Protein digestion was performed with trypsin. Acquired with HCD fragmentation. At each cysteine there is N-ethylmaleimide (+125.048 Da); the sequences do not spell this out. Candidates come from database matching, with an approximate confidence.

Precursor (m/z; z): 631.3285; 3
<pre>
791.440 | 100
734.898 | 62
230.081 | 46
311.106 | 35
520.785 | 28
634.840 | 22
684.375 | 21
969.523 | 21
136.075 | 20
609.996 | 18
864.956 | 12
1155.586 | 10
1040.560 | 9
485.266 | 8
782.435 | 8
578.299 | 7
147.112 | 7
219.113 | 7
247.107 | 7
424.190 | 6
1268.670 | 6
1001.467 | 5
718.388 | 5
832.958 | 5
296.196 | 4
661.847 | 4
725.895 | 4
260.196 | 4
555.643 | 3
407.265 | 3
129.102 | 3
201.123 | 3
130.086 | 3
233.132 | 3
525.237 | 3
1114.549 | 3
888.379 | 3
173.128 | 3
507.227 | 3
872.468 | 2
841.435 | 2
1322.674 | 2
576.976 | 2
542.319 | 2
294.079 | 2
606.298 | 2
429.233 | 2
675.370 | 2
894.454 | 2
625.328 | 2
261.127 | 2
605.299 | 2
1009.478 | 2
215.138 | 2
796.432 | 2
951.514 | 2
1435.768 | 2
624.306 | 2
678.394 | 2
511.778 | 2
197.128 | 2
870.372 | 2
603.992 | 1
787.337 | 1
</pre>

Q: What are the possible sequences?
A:
1. YM[Oxidation]ITVIDAPGHRDFIK | secure

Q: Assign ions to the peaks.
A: y14^2+ = 791.440 | y13^2+ = 734.898 | b2 = 311.106 | y9^2+ = 520.785 | y11^2+ = 634.840 | y12^2+ = 684.375 | y8 = 969.523 | Y immonium = 136.075 | parent-64^3+ = 609.996 | y15^2+ = 864.956 | y10 = 1155.586 | y9 = 1040.560 | y8^2+ = 485.266 | y14-18^2+ = 782.435 | y10^2+ = 578.299 | y1 = 147.112 | b2-64 = 247.107 | b3 = 424.190 | y11 = 1268.670 | y15-64^2+ = 832.958 | y13-18^2+ = 725.895 | y2 = 260.196 | y3 = 407.265 | y1-18 = 129.102 | internal-TV = 201.123 | y1-17 = 130.086 | internal-M[Oxidation]I-28 = 233.132 | b4 = 525.237 | internal-TV-28 = 173.128 | b4-18 = 507.227 | y7 = 872.468 | y15^3+ = 576.976 | b5-18 = 606.298 | internal-TVID = 429.233 | y12-18^2+ = 675.370 | parent-18^3+ = 625.328 | internal-M[Oxidation]I = 261.127 | internal-IT = 215.138 | y8-18 = 951.514 | b5 = 624.306 | y5 = 678.394 | y9-18^2+ = 511.778 | internal-IT-18 = 197.128